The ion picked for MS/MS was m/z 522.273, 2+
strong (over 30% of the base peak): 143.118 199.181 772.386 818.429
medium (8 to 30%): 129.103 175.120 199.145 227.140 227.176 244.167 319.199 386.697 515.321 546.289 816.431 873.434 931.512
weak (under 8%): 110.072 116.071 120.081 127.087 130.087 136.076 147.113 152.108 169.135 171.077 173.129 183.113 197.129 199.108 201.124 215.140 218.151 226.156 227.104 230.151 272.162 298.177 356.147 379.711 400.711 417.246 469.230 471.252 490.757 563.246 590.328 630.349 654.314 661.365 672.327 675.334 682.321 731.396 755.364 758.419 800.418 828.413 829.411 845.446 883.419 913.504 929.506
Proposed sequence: [Carbamidomethyl]-LTPEEIER [highly likely]
Matched intensity: 40%; Order not fixed by the main ion series: I6-E7
Ion assignments: a1 (143.118) | y1 (175.120) | a2 (244.167) | b2 (272.162) | int. PEE (356.147) | y6(2+) (386.697) | y3 (417.246) | int. PEEI (469.230) | y4 (546.289) | y5 (675.334) | y6-17 (755.364) | y6 (772.386) | y7 (873.434)

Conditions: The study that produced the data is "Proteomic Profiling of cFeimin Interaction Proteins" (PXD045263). Source species: Homo sapiens. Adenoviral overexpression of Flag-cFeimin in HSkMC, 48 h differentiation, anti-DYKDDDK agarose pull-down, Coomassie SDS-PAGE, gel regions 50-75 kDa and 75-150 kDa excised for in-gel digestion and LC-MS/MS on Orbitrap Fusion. Conditions of this sample: strain: HSkMC; material: skeletal muscle cells; genotype: overexpression of Flag-tagged cFeimin; treatment: adenoviral infection; bait Flag-cFeimin; time: 48 h differentiation; extract: anti-Flag (DYKDDDK) agarose pull-down; fraction: gel region 50-75 kDa. Enzyme used for proteolysis: trypsin. Instrument = Orbitrap Fusion; fragmentation = HCD.